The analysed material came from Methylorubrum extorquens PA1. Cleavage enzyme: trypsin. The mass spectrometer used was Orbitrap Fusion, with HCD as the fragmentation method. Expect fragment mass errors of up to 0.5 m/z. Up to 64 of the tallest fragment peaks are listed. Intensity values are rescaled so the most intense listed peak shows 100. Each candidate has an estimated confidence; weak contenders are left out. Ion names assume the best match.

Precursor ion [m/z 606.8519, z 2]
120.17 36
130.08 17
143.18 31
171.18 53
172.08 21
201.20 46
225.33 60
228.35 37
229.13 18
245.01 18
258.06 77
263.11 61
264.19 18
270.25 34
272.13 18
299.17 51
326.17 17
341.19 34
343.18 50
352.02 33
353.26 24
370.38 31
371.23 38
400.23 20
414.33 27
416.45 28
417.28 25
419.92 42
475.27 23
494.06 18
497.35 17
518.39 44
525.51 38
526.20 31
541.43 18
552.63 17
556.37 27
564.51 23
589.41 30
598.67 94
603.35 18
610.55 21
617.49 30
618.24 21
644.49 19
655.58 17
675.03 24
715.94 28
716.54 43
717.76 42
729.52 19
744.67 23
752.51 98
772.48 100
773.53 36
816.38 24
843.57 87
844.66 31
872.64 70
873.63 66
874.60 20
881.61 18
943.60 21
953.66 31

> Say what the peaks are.
m/z 518.39: y4
m/z 617.49: y5 +V
m/z 716.54: y6 +V
m/z 872.64: y8 +GV
m/z 943.60: y9 +A
m/z 171.18: b2 +VA
m/z 270.25: b3 +V
m/z 341.19: b4 +A
m/z 497.35: b6 +GV
m/z 143.18: a2

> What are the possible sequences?
VAVAGVVVEDVR
Match confidence: 0.98
Alternatives: none

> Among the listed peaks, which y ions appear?
y4, y5, y6, y8 and y9.